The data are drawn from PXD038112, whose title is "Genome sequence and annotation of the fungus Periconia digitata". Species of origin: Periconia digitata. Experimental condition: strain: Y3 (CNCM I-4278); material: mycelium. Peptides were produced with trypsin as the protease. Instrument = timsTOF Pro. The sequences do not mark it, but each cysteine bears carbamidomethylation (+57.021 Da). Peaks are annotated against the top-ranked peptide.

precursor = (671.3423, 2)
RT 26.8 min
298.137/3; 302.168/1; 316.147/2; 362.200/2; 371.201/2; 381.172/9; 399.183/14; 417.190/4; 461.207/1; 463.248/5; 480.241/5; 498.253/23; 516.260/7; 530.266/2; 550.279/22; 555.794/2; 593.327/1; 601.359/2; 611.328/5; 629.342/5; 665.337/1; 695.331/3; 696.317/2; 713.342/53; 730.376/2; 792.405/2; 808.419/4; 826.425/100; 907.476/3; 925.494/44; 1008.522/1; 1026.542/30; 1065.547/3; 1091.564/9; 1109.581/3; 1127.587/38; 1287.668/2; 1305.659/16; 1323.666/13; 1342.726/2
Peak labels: [(362.200, "y3"), (463.248, "y4"), (550.279, "y5"), (713.342, "y6"), (826.425, "y7"), (925.494, "y8"), (1026.542, "y9"), (1127.587, "y10"), (316.147, "b3"), (417.190, "b4"), (516.260, "b5"), (629.342, "b6"), (792.405, "b7"), (695.331, "y6-18"), (696.317, "y6-17"), (808.419, "y7-18"), (907.476, "y8-18"), (1008.522, "y9-18"), (1109.581, "y10-18"), (298.137, "b3-18"), (399.183, "b4-18"), (498.253, "b5-18"), (611.328, "b6-18"), (302.168, "int VTT")]
Potential peptides:
1) DVTTVIYSTTNK: 99%
Elemental formula: C58H96N14O22 | Theoretical neutral mass: 1340.6824 Da | Bond coverage: 8 of 11 | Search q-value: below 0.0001 | Protein's organism: Periconia digitata | Neutral mass: 1340.670 Da | Residues whose order the peaks leave open: D1-V2, T10-K12